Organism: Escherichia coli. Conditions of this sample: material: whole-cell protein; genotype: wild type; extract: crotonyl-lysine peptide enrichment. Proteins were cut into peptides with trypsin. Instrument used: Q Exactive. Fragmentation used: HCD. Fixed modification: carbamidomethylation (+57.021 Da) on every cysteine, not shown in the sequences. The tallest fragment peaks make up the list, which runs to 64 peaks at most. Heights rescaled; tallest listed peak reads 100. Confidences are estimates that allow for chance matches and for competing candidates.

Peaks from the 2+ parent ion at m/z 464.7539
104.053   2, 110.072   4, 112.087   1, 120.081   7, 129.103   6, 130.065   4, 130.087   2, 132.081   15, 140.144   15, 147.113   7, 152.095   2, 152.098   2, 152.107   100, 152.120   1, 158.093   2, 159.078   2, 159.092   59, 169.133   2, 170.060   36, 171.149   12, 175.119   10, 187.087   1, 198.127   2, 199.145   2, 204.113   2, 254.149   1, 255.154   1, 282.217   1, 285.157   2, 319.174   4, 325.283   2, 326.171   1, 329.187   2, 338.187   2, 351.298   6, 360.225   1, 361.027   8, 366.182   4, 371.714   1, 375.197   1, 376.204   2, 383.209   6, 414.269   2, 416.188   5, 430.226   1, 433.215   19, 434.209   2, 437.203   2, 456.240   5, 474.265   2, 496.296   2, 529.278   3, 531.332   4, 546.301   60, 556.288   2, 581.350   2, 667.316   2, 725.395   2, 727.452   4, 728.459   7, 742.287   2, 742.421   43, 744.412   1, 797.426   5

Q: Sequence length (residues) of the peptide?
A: Peptide length = 7 residues.

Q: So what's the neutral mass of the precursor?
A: That works out to 927.493 Da: (m/z − 1.00728) × 2.

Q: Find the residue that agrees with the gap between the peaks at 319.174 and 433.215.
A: Gap of 114.041 observed, consistent with residue mass 114.043 for asparagine (N).

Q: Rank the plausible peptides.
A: WK(+68.03)LNGSR (confidence 90%)

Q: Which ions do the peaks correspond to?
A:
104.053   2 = unknown, 110.072   4 = unknown, 112.087   1 = immonium R-NH3, 120.081   7 = unknown, 129.103   6 = unknown, 130.065   4 = unknown, 130.087   2 = unknown, 132.081   15 = unknown, 140.144   15 = unknown, 147.113   7 = unknown, 152.095   2 = unknown, 152.098   2 = unknown, 152.107   100 = unknown, 152.120   1 = unknown, 158.093   2 = y1-NH3, 159.078   2 = unknown, 159.092   59 = immonium W, 169.133   2 = unknown, 170.060   36 = unknown, 171.149   12 = unknown, 175.119   10 = y1, 187.087   1 = unknown, 198.127   2 = unknown, 199.145   2 = unknown, 204.113   2 = unknown, 254.149   1 = unknown, 255.154   1 = unknown, 282.217   1 = unknown, 285.157   2 = internal LNG, 319.174   4 = y3, 325.283   2 = unknown, 326.171   1 = unknown, 329.187   2 = unknown, 338.187   2 = unknown, 351.298   6 = unknown, 360.225   1 = unknown, 361.027   8 = unknown, 366.182   4 = b2-NH3, 371.714   1 = y6++, 375.197   1 = unknown, 376.204   2 = unknown, 383.209   6 = b2, 414.269   2 = unknown, 416.188   5 = y4-NH3, 430.226   1 = unknown, 433.215   19 = y4, 434.209   2 = unknown, 437.203   2 = unknown, 456.240   5 = precursor-NH3++, 474.265   2 = unknown, 496.296   2 = b3, 529.278   3 = y5-NH3, 531.332   4 = unknown, 546.301   60 = y5, 556.288   2 = unknown, 581.350   2 = unknown, 667.316   2 = unknown, 725.395   2 = y6-NH3, 727.452   4 = unknown, 728.459   7 = unknown, 742.287   2 = unknown, 742.421   43 = y6, 744.412   1 = unknown, 797.426   5 = unknown

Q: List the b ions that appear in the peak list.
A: b2 and b3.

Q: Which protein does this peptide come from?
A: Triosephosphate isomerase (tpiA, P0A860), residues 10 to 16.

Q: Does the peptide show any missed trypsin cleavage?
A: Count: 0.

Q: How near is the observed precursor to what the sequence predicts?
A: Calculated m/z 464.7536 implies an error of +0.6 ppm.